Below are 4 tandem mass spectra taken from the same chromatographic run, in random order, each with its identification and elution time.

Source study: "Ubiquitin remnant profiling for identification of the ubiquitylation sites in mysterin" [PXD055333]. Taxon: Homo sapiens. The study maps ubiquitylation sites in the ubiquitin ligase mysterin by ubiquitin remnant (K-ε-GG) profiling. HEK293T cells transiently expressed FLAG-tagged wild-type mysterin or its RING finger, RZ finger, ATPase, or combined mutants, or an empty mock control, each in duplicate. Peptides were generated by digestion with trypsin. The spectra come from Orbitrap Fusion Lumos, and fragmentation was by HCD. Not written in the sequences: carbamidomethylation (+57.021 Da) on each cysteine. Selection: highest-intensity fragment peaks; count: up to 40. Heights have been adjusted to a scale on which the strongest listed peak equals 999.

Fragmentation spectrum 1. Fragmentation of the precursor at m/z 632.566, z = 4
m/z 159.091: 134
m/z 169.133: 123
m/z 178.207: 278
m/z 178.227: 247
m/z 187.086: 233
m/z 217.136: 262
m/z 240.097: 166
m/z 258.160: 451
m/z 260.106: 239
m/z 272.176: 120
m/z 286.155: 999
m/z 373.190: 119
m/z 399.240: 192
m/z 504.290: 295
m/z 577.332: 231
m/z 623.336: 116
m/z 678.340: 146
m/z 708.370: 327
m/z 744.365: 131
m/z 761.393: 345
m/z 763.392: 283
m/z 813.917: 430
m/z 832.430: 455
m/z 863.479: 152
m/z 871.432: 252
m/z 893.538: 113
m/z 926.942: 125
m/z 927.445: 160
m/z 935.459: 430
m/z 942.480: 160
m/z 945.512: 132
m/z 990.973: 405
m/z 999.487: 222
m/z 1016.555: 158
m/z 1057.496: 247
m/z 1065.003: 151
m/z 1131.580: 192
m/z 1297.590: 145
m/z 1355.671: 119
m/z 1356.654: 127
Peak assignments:
504.290,y3
761.393,y5
832.430,y6
945.512,y7
1016.555,y8
1131.580,y9
1355.671,y11
678.340,y11++
763.392,y13++
813.917,y14++
935.459,y16++
999.487,y17++
1065.003,y18++
286.155,b2
399.240,b3
744.365,y5-NH3
926.942,y16-NH3++
990.973,y17-NH3++
258.160,a2
260.106,MQ internal
373.190,IMQ internal
159.091,immonium W
927.445,y16-NH3++ 13C
Plausible peptides:
1) VWIMQNETGISHDAIAQESK[GG]R [99%]
Eluted at 63.2 min

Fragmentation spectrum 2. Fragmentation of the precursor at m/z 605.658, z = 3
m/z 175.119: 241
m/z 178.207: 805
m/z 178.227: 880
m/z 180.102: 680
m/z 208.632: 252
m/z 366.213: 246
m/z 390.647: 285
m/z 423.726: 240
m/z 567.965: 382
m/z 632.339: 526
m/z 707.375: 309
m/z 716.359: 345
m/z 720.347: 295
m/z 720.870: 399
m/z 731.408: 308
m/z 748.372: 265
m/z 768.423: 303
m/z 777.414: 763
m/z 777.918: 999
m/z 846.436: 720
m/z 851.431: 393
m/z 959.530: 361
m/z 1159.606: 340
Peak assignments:
175.119,y1
632.339,y5
731.408,y6
366.213,y6++
846.436,y7
423.726,y7++
959.530,y8
1159.606,y10
851.431,y14++
567.965,y14+++
748.372,b13-NH3++
Plausible peptides:
1) LSNK[GG]VEAIDVEEAKR [99%]
Eluted at 48.8 min

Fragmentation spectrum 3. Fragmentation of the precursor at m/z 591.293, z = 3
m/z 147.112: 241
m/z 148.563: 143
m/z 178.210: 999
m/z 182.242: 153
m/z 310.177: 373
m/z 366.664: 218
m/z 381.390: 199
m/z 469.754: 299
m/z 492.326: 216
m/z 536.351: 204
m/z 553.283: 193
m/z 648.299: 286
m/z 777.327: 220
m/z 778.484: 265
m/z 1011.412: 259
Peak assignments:
147.112,y1
310.177,y2
536.351,y4
778.484,y5
469.754,y6++
648.299,b5
777.327,b6
Plausible peptides:
1) RPFCSEGCK[GG]LLYK [99%]
Eluted at 49.5 min

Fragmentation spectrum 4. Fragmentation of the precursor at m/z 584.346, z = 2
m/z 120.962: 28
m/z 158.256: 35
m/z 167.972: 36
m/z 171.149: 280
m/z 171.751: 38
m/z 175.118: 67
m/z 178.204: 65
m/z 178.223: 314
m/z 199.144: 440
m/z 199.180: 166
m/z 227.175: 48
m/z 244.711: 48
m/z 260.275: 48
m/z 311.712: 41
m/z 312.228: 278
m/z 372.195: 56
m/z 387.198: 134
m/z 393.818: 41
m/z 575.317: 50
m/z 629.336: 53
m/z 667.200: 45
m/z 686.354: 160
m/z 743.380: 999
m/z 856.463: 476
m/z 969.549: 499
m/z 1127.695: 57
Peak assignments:
175.118,y1
387.198,y3
629.336,y4
686.354,y5
743.380,y6
372.195,y6++
856.463,y7
969.549,y8
199.144,b2
312.228,b3
171.149,a2
199.180,LI-CO internal
227.175,LI internal
Plausible peptides:
1) VVLIGGK[GG]PDR [99%]
Eluted at 45.7 min